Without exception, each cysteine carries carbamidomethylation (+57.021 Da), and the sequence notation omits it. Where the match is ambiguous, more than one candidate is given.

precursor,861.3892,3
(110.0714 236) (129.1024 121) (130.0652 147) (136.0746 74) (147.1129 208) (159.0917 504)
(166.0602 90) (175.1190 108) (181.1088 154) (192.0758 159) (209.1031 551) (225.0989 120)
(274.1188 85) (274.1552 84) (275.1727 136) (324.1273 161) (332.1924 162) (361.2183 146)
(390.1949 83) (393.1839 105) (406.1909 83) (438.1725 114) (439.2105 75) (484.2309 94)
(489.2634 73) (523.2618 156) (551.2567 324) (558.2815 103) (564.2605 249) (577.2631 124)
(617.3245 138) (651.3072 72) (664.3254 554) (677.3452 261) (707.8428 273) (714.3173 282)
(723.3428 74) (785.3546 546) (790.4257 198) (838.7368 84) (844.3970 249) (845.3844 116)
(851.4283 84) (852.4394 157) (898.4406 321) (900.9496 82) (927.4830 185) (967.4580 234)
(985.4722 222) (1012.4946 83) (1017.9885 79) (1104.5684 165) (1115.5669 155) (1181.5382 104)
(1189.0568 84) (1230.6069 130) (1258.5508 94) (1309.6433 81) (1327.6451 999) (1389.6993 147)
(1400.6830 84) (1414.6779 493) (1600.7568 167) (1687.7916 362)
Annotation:
  110.0714 H immonium
  129.1024 y1-H2O
  147.1129 y1
  159.0917 W immonium
  274.1552 a2
  275.1727 y3
  390.1949 y4
  439.2105 b3
  489.2634 y5
  723.3428 b5
  851.4283 y8-NH3
  1012.4946 y10
Candidate: (+26)-QFHFHWGITDDCGSEHLVDGAK (prob. 0.25)

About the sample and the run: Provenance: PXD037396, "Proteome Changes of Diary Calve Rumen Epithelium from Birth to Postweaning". Taxon: Bos taurus. The sample: strain: Holstein; material: rumen epithelium. Protease for the digest: trypsin. Acquisition details: instrument Q Exactive HF, fragmentation HCD.